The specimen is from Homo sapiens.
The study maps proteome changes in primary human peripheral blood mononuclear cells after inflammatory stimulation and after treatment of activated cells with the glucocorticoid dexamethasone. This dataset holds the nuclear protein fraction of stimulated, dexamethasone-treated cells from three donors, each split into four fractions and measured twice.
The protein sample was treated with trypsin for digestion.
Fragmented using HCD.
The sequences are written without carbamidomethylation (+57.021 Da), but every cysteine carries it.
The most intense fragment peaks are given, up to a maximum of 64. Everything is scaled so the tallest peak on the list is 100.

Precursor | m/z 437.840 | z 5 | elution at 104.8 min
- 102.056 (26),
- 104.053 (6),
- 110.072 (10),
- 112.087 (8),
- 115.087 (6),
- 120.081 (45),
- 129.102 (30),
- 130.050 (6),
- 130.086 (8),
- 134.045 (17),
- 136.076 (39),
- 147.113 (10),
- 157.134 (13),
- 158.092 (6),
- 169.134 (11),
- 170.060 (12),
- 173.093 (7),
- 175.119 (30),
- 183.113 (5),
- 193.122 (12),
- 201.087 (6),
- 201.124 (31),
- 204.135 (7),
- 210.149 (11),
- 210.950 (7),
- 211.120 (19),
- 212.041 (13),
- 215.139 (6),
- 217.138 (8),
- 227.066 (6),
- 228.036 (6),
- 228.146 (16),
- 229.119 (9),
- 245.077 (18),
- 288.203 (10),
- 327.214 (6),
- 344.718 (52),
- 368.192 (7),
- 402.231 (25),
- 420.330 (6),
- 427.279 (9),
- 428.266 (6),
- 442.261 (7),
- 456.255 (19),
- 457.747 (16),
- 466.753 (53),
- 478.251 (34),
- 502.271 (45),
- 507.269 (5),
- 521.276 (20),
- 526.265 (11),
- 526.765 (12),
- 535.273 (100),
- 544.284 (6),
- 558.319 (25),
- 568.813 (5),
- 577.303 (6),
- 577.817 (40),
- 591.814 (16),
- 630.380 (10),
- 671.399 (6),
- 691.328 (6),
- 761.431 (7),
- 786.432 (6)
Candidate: ARVEVERDNLAEDIMRLR
Match probability: 0.90
Alternative assignments: none in contention
Theoretical neutral mass: 2184.1433 Da | Share of listed intensity explained: 62% | Bonds covered: 12 of 17 | Source protein: Vimentin (VIM, P08670) | Precursor neutral mass: 2184.164 Da | Order not fixed by the main ion series: A1-R2, E6-D8, I14-R16
Ions assigned:
- 102.056 (26) Imm-E,
- 104.053 (6) Imm-M,
- 110.072 (10) unassigned,
- 112.087 (8) Imm-R-NH3,
- 115.087 (6) unassigned,
- 120.081 (45) unassigned,
- 129.102 (30) unassigned,
- 130.050 (6) unassigned,
- 130.086 (8) unassigned,
- 134.045 (17) unassigned,
- 136.076 (39) unassigned,
- 147.113 (10) unassigned,
- 157.134 (13) unassigned,
- 158.092 (6) y1-NH3+,
- 169.134 (11) unassigned,
- 170.060 (12) unassigned,
- 173.093 (7) int AE-CO,
- 175.119 (30) y1+,
- 183.113 (5) unassigned,
- 193.122 (12) unassigned,
- 201.087 (6) int AE,
- 201.124 (31) int VE-CO,
- 204.135 (7) unassigned,
- 210.149 (11) unassigned,
- 210.950 (7) unassigned,
- 211.120 (19) b2-NH3+,
- 212.041 (13) unassigned,
- 215.139 (6) unassigned,
- 217.138 (8) unassigned,
- 227.066 (6) int ED-H2O,
- 228.036 (6) unassigned,
- 228.146 (16) b2+,
- 229.119 (9) int VE,
- 245.077 (18) int ED,
- 288.203 (10) y2+,
- 327.214 (6) b3+,
- 344.718 (52) y5++,
- 368.192 (7) unassigned,
- 402.231 (25) y6++,
- 420.330 (6) unassigned,
- 427.279 (9) y3-NH3+,
- 428.266 (6) unassigned,
- 442.261 (7) unassigned,
- 456.255 (19) b4+,
- 457.747 (16) y7-H2O++,
- 466.753 (53) y7++,
- 478.251 (34) b8++,
- 502.271 (45) y8++,
- 507.269 (5) unassigned,
- 521.276 (20) unassigned,
- 526.265 (11) b9-H2O++,
- 526.765 (12) b9-NH3++,
- 535.273 (100) b9++,
- 544.284 (6) y13+++,
- 558.319 (25) y4-NH3+,
- 568.813 (5) unassigned,
- 577.303 (6) y14+++,
- 577.817 (40) unassigned,
- 591.814 (16) b10++,
- 630.380 (10) unassigned,
- 671.399 (6) y5-NH3+,
- 691.328 (6) unassigned,
- 761.431 (7) unassigned,
- 786.432 (6) y6-NH3+